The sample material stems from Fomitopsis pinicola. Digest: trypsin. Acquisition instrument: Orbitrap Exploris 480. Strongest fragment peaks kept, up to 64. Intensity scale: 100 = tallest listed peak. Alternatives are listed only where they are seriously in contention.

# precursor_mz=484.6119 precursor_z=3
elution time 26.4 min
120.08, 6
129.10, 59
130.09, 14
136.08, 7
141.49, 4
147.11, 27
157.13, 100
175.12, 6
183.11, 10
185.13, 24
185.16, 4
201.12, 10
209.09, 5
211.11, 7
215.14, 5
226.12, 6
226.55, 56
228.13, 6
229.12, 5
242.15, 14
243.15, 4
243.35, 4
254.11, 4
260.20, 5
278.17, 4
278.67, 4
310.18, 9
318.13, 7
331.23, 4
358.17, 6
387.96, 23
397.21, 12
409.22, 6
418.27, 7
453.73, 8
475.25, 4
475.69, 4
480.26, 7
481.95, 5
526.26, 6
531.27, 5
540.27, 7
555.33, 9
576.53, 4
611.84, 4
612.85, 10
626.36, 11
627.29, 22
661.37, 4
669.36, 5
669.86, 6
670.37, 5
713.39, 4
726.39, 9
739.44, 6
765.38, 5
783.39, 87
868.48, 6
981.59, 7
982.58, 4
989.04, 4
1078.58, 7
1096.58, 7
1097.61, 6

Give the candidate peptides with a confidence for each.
{"LNKDLELAHSAIK": "very strong"}

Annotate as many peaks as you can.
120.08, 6 [none]
129.10, 59 [y1-H2O]
130.09, 14 [y1-NH3]
136.08, 7 [none]
141.49, 4 [none]
147.11, 27 [y1]
157.13, 100 [none]
175.12, 6 [none]
183.11, 10 [none]
185.13, 24 [none]
185.16, 4 [none]
201.12, 10 [y4-NH3^2]
209.09, 5 [none]
211.11, 7 [b2-NH3]
215.14, 5 [none]
226.12, 6 [none]
226.55, 56 [none]
228.13, 6 [b2]
229.12, 5 [none]
242.15, 14 [none]
243.15, 4 [none]
243.35, 4 [none]
254.11, 4 [none]
260.20, 5 [y2]
278.17, 4 [y5^2]
278.67, 4 [none]
310.18, 9 [none]
318.13, 7 [none]
331.23, 4 [y3]
358.17, 6 [none]
387.96, 23 [none]
397.21, 12 [none]
409.22, 6 [none]
418.27, 7 [y4]
453.73, 8 [none]
475.25, 4 [none]
475.69, 4 [none]
480.26, 7 [none]
481.95, 5 [none]
526.26, 6 [none]
531.27, 5 [none]
540.27, 7 [none]
555.33, 9 [y5]
576.53, 4 [none]
611.84, 4 [none]
612.85, 10 [y11^2]
626.36, 11 [y6]
627.29, 22 [none]
661.37, 4 [y12-NH3^2]
669.36, 5 [none]
669.86, 6 [none]
670.37, 5 [none]
713.39, 4 [b6]
726.39, 9 [none]
739.44, 6 [y7]
765.38, 5 [none]
783.39, 87 [none]
868.48, 6 [y8]
981.59, 7 [y9]
982.58, 4 [none]
989.04, 4 [none]
1078.58, 7 [y10-H2O]
1096.58, 7 [y10]
1097.61, 6 [none]

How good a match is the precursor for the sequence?
Theoretical m/z = 484.6121, thus error = -0.3 ppm.

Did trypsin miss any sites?
The sequence shows 1: after K3.

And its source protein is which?
Septin (DAEQUDRAFT_751658, A0A165NYD4, Daedalea quercina), residues 353 to 365; it is shared, with other genes numbering 1.